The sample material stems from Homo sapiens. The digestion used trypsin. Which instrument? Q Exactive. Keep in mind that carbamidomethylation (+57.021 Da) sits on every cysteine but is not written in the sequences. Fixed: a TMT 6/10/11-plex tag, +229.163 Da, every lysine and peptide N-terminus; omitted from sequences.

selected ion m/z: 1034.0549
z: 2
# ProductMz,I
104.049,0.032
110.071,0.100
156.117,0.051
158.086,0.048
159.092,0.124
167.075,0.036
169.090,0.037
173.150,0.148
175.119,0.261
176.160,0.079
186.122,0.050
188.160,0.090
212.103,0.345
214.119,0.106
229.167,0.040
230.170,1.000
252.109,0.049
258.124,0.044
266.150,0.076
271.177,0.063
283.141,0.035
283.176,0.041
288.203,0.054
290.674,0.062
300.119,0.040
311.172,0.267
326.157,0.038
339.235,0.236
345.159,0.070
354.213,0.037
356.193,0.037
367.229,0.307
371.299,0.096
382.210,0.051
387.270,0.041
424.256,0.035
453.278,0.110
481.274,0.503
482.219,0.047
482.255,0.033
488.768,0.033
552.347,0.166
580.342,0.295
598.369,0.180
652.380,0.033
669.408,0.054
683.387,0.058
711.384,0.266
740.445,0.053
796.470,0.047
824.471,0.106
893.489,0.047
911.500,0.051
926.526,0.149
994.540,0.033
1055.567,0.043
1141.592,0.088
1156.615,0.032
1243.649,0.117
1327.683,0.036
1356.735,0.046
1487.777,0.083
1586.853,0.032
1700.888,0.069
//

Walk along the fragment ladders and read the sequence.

For precursor m/z 1034.0549 and charge 2+: neutral mass 2066.095 Da.

The y ions, taken from the C-terminus, build up from water plus a proton (19.018):
y1 175.119: +156.101 = R
y2 288.203: +113.084 = L/I
y3 387.270: +99.067 = V
y5 598.369: +211.099 = possibly N + P
y6 669.408: +71.039 = A
y7 740.445: +71.037 = A
y8 926.526: +186.081 = W
y9 1055.567: +129.041 = E
y10 1156.615: +101.048 = T
y11 1243.649: +87.034 = S
y12 1356.735: +113.086 = L/I
y13 1487.777: +131.042 = M
y14 1586.853: +99.076 = V
y15 1700.888: +114.035 = N
MH+ minus the last y ion: 366.21 = H with the terminal +229.16

b ions read from the N-terminal end; the starting point is a proton (1.007):
b1 367.229: +366.222 = H with the terminal +229.16
b2 481.274: +114.045 = N
b3 580.342: +99.068 = V
b4 711.384: +131.042 = M
b5 824.471: +113.087 = L/I
b6 911.500: +87.029 = S
b8 1141.592: +230.092 = possibly E + T, or M + V
b9 1327.683: +186.091 = W

From these steps alone: HNVMLSTEWAA{211.099}VLR. Mass does not tell L from I, so L stands for either.

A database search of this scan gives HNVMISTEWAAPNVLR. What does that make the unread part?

PN weighs 211.096, for the gap of 211.099.
The whole peptide comes to 2066.093 Da, against 2066.095 measured.

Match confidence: almost certain, 99%
Ions assigned: cleaved tag = 230.170 | b2 = 481.274 | int PN = 212.103 | b1 = 367.229 | b3 = 580.342 | int PNV = 311.172 | b4 = 711.384 | y1 = 175.119 | a1 = 339.235 | y5 = 598.369 | a3 = 552.347 | y8 = 926.526 | imm(W) = 159.092 | y11 = 1243.649 | a2 = 453.278 | int NV = 214.119 | b5 = 824.471 | imm(H) = 110.071 | b8 = 1141.592 | y13 = 1487.777 | int NVM = 345.159 | y15 = 1700.888 | y2-NH3 = 271.177 | a4 = 683.387 | y2 = 288.203 | y6 = 669.408 | y7 = 740.445 | b6 = 911.500 | int APNV = 382.210 | a5 = 796.470 | b6-H2O = 893.489 | y12 = 1356.735 | int WA = 258.124 | y9 = 1055.567 | y3 = 387.270 | b9 = 1327.683 | int APN = 283.141 | int PNVL = 424.256 | b7-H2O = 994.540 | y6-NH3 = 652.380 | y14 = 1586.853 | y10 = 1156.615